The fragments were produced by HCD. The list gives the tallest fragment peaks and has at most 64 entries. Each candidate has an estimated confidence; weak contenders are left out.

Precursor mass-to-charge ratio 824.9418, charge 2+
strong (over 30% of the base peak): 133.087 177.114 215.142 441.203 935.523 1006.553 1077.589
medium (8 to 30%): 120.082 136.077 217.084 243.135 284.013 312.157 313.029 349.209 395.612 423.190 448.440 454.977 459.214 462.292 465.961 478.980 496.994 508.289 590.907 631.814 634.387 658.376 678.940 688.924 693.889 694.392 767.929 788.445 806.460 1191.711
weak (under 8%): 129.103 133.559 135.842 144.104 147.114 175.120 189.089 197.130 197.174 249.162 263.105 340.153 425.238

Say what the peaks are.
129.10 y1-H2O | 147.11 y1 | 189.09 internal DT-CO | 215.14 a2 | 217.08 internal DT | 243.14 b2 | 340.15 b3-H2O | 349.21 y3 | 441.20 b4-H2O | 459.21 b4 | 462.29 y4 | 634.39 y6 | 788.45 y8-H2O | 806.46 y8 | 935.52 y9 | 1006.55 y10 | 1077.59 y11

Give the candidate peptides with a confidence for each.
1. ELDTLAAETAATLTTK: firm, 99%

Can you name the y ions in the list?
y1, y3, y4, y6, y8, y9, y10 and y11.

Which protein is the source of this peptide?
Ribonucleoside-diphosphate reductase large subunit (RRM1, P23921), residues 55 to 70.

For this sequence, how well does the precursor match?
Calc. m/z 824.9356, error +7.5 ppm.